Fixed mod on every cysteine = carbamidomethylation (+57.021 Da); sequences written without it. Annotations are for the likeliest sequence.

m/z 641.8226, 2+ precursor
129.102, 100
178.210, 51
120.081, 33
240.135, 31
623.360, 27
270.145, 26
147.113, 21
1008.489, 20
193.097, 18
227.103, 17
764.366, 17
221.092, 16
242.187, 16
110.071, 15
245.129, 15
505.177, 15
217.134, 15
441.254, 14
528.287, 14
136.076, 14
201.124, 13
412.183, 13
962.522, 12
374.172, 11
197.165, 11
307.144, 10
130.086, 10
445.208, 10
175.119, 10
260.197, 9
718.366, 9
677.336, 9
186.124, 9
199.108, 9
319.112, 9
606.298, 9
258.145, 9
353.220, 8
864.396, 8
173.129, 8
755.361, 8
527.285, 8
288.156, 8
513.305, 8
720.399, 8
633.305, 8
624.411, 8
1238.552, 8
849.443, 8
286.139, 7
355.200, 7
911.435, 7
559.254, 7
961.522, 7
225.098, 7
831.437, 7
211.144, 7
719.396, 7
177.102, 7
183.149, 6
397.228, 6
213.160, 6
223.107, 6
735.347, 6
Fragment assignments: nothing assigned
Top hit: not identified
Precursor neutral mass: 1281.631 Da

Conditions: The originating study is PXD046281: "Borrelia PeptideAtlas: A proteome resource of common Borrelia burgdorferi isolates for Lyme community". The sample was taken from Borreliella burgdorferi. The sample: run type: fraction series; strain: B31-5A4; extract: total proteome, high pH reversed-phase fractionation; fraction: fraction 13.